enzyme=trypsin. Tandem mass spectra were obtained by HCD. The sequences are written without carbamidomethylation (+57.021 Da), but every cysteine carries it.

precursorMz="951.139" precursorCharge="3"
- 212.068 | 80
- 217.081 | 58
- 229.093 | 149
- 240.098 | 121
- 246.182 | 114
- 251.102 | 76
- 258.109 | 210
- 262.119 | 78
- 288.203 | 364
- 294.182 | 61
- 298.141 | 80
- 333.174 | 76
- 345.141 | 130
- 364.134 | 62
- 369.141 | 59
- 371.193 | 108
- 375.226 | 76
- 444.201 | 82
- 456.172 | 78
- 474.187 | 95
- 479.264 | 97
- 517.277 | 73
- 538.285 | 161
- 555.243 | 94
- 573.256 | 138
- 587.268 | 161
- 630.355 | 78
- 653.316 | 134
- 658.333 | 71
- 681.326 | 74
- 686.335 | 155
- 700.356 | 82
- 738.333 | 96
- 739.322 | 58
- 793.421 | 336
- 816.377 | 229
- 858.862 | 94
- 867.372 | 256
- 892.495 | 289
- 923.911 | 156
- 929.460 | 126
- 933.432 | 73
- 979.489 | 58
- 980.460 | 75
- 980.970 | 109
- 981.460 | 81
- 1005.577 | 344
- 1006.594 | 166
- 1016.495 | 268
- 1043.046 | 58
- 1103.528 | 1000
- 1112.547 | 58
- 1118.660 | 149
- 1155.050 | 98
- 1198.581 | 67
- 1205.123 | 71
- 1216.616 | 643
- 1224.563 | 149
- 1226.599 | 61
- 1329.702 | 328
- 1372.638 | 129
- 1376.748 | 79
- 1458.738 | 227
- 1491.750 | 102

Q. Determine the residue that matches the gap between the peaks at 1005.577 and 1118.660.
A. The step is 113.083; leucine or isoleucine (L/I) has residue mass 113.084 and matches it.

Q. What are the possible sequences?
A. NNNTVSHVIEDHDEEILVYLNDIR
Estimated probability: 99%
Not ruled out: none

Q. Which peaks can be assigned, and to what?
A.
b2-17	212.068
b2	229.093
y2	288.203
internal HVIE	479.264
y4	517.277
y5	630.355
b13^2	738.333
y6	793.421
b15-17^2	858.862
b15^2	867.372
y7	892.495
b16^2	923.911
b9	979.489
b17^2	980.460
b17^2 iso1	980.970
y8	1005.577
y17^2	1043.046
y9	1118.660
y11	1376.748
y12	1491.750
Apparently also in the isolation window: VSEQELLSSIYDYEVK, charge 2, m/z 951.48; its peaks: y2 246.182, y3 375.226, y4 538.285, b5 573.256, y5 653.316, b6 686.335, y6 816.377, y7 929.460, y8 1016.495, y9 1103.528, y10 1216.616, y11 1329.702, y12 1458.738